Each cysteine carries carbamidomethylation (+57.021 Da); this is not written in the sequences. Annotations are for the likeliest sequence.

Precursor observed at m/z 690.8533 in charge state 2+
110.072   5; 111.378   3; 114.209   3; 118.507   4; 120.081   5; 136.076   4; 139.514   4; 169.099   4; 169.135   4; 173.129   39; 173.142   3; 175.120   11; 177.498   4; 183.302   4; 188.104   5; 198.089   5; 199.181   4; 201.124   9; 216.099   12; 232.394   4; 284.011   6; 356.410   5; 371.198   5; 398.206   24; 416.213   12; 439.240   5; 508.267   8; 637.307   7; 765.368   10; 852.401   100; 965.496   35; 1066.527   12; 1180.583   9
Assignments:
175.12,y1
508.27,y3
637.31,y4
765.37,y5
852.40,y6
965.50,y7
1066.53,y8
1180.58,y9
201.12,b2
416.21,b4
398.21,b4-H2O
173.13,a2
188.10,internal NT-CO
198.09,internal NT-H2O
216.10,internal NT
120.08,F immonium
Potential peptides:
1. SLNTISQEWFR - 99%
Modified residues: none | Molecular formula: C62H93N17O19 | Monoisotopic mass: 1379.6834 Da | Error: +6.3 ppm | Protein: KN motif and ankyrin repeat domain-containing protein 4 (KANK4, Q5T7N3) | Residues: 776-786 | Neutral mass: 1379.692 Da | Stretches of unproven order: S1-L2, W9-F10

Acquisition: organism=Homo sapiens. These are HCD spectra.